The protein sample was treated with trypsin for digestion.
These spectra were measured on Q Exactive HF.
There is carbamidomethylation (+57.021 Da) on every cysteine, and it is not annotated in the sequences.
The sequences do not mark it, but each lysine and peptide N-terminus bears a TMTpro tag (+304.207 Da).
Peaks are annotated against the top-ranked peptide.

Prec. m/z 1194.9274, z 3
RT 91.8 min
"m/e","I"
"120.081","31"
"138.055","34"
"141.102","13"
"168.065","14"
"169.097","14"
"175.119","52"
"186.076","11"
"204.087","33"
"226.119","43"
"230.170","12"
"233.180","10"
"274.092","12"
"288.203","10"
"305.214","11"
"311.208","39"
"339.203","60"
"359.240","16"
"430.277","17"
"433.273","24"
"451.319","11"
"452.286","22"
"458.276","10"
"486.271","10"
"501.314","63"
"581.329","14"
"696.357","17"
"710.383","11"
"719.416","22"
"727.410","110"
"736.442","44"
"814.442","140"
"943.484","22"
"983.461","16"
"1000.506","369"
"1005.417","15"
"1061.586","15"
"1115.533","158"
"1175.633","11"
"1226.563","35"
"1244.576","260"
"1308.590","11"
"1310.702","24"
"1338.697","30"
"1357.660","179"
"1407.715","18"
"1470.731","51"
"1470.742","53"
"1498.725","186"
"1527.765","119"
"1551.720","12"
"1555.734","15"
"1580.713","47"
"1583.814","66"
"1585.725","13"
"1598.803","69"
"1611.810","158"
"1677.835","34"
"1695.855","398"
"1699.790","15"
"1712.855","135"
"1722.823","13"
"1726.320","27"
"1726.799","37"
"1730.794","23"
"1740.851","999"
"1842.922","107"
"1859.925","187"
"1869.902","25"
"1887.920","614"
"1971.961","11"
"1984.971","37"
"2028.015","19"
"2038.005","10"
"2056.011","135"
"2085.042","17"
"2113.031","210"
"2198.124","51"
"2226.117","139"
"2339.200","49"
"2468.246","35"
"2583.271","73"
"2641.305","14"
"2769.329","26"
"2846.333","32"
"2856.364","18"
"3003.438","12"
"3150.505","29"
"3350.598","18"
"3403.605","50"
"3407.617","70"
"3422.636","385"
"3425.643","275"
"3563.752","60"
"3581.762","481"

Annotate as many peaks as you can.
120.081 = F immonium, 141.102 = internal-PA-CO, 169.097 = internal-PA, 175.119 = y1, 226.119 = internal-PAG, 288.203 = y2, 305.214 = tag ion, 339.203 = internal-PAGL, 359.240 = y3, 430.277 = y4, 433.273 = b1, 452.286 = internal-PAGLI, 501.314 = y5, 581.329 = internal-PAGLIE, 710.383 = y7-NH3, 719.416 = b3-NH3, 727.410 = y7, 736.442 = b3, 814.442 = y8, 943.484 = y9, 1000.506 = y10, 1061.586 = b6, 1115.533 = y11, 1175.633 = b8, 1226.563 = y12-H2O, 1244.576 = y12, 1310.702 = a9, 1338.697 = b9, 1357.660 = y13, 1470.731 = a10, 1470.742 = y14, 1498.725 = b10, 1527.765 = y15, 1583.814 = a11, 1598.803 = y16, 1611.810 = b11, 1677.835 = y17-H2O, 1695.855 = y17, 1712.855 = a12, 1740.851 = b12, 1842.922 = y18, 1859.925 = a13, 1869.902 = b13-H2O, 1887.920 = b13, 1971.961 = y19, 1984.971 = b14, 2028.015 = a15, 2038.005 = b15-H2O, 2056.011 = b15, 2085.042 = y20, 2113.031 = b16, 2198.124 = a17, 2226.117 = b17, 2339.200 = b18, 2468.246 = b19, 2583.271 = b20, 2769.329 = b22, 2856.364 = b23, 3003.438 = y28, 3150.505 = y29

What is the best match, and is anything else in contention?
QFRPPMGGYCLEFPAGLIEDGESPEAAALR - 99%

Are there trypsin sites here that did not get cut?
Missed cleavages: none.

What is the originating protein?
ADP-sugar pyrophosphatase (Nudt5, Q6AY63), residues 82 to 111.

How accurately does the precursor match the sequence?
Calculation gives m/z 1194.9275, hence an error of -0.1 ppm.

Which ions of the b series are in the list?
b1, b3, b6, b8, b9, b10, b11, b12, b13, b14, b15, b16, b17, b18, b19, b20, b22 and b23.